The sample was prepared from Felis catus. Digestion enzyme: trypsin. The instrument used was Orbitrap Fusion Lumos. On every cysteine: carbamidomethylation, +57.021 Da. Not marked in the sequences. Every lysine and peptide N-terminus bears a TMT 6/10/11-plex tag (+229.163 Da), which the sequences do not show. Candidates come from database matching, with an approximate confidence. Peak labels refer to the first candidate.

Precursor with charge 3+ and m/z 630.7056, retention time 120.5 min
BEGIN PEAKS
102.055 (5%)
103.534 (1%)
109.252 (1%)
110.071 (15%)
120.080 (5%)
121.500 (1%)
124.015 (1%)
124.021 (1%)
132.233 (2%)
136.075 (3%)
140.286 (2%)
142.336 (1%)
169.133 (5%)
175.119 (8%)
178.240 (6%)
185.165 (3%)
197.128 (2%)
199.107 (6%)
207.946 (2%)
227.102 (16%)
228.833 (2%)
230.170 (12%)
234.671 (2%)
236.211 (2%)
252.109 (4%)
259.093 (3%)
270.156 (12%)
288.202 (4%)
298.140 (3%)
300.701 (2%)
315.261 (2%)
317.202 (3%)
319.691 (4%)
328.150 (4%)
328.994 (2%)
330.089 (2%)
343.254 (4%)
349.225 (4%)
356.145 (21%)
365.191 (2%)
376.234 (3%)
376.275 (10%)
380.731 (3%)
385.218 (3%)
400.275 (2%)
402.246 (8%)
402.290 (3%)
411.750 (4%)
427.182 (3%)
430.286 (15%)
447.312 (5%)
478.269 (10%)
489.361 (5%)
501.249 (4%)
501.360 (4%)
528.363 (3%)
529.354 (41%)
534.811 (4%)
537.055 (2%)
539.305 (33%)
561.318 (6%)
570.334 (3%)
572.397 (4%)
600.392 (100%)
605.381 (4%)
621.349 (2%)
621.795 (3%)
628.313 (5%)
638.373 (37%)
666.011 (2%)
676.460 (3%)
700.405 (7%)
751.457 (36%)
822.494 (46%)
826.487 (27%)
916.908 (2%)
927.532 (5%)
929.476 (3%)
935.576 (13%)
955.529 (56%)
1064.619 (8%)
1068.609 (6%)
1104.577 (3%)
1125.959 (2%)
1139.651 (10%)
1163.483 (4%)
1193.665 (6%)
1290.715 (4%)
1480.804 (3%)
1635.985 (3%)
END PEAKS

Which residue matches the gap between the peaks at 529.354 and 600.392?
That is a gap of 71.038, so it matches alanine (A) (residue mass 71.037).

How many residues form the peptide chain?
It contains 15 residues.

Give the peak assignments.
175.119 → y1
288.202 → y2
402.246 → y3
539.305 → y4
270.156 → y4^2
638.373 → y5
319.691 → y5^2
751.457 → y6
376.234 → y6^2
822.494 → y7
411.750 → y7^2
935.576 → y8
1064.619 → y9
1193.665 → y10
1290.715 → y11
317.202 → b1
430.286 → b2
529.354 → b3
600.392 → b4
826.487 → b6
955.529 → b7
1068.609 → b8
1139.651 → b9
385.218 → y3-NH3
621.349 → y5-NH3
402.290 → a2
501.360 → a3
572.397 → a4
927.532 → a7
199.107 → PE-CO internal
227.102 → PE internal
252.109 → HN internal
259.093 → EE internal
298.140 → APE internal
356.145 → PEE internal
365.191 → HNL internal
427.182 → APEE internal
102.055 → imm(E)
110.071 → imm(H)
230.170 → intact tag

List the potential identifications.
SLVAPEELALVHNLR
Probability correct: 99%
Not ruled out: -

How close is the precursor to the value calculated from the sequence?
Theory gives m/z 630.7052; the error is then +0.7 ppm.

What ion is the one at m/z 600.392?
The peak at m/z 600.392 is b4: the first 4 residues (SLVA), charge 1+.